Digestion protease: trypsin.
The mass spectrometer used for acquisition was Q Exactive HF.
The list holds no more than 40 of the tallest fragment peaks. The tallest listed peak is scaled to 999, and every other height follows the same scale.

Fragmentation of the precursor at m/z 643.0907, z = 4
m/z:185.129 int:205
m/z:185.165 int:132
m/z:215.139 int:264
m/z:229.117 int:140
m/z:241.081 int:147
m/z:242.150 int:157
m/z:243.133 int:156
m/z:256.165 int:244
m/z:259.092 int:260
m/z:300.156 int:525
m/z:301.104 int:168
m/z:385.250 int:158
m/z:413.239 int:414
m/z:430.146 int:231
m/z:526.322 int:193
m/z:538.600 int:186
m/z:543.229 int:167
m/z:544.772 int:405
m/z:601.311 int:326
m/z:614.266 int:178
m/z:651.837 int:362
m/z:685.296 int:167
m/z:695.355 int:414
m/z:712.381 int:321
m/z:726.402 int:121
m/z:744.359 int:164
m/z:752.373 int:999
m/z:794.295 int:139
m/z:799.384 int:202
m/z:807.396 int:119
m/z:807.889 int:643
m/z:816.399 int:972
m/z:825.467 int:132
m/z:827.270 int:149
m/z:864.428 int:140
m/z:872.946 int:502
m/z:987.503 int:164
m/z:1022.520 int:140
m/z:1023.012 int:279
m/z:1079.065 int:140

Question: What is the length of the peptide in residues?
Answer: The peptide is 23 residues long.

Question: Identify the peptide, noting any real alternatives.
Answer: AVEILADIIQNSTLGEAEIERER (almost certain, 99%)

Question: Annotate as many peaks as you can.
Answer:
544.772	y(9) 2+
601.311	y(10) 2+
651.837	y(11) 2+
695.355	y(12) 2+
752.373	y(13) 2+
816.399	y(14) 2+
872.946	y(15) 2+
1022.520	y(18) 2+
1079.065	y(19) 2+
300.156	b(3)
413.239	b(4)
526.322	b(5)
712.381	b(7)
825.467	b(8)
807.396	y(14)-H2O 2+
807.889	y(14)-NH3 2+
864.428	y(15)-NH3 2+
185.129	internal LA
215.139	internal TL
229.117	internal VE
242.150	internal IQ
243.133	internal EI

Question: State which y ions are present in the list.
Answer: y9, y10, y11, y12, y13, y14, y15, y18 and y19.

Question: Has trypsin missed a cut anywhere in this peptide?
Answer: n = 1; after R21.

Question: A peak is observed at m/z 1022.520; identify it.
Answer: Identity of m/z 1022.520: y(18) 2+ - the last 18 residues (ADIIQNSTLGEAEIERER), charge 2+.

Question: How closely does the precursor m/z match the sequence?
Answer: The mass error is -2.3 ppm, as the calculated m/z is 643.0922.